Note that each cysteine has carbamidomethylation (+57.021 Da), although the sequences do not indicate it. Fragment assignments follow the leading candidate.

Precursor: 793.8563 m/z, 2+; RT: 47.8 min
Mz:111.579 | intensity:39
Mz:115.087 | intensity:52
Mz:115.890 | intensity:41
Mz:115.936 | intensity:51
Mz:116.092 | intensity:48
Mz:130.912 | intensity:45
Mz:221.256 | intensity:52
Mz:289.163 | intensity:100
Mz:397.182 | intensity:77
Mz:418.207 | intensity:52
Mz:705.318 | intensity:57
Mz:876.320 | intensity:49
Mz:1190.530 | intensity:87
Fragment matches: 289.163 is y3 | 418.207 is y4 | 705.318 is y7 | 1190.530 is y12 | 397.182 is b3
First choice: (pyro)-QERPSTAETGEEGGR
Estimated probability: 0.90
Also possible: none
Molecular formula: C62H99N21O28
Theoretical neutral mass: 1585.6968 Da
Matched intensity: 50%
Cleavages seen: 4 of 14
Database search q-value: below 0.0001
Protein: Ribonuclease E (rne, A0A0H3LUC4)
Protein positions: 669-683
Organism: Bordetella bronchiseptica
Residues the ladder does not order: Q1-R3, P4-E8, T9-E11, G13-R15

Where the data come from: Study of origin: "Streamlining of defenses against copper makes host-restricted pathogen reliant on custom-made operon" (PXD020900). The biological material was derived from Bordetella bronchiseptica. Sample conditions: material: cells; medium: Stainer-Scholte medium. Protein digestion was performed with trypsin. Spectrometer: Q Exactive.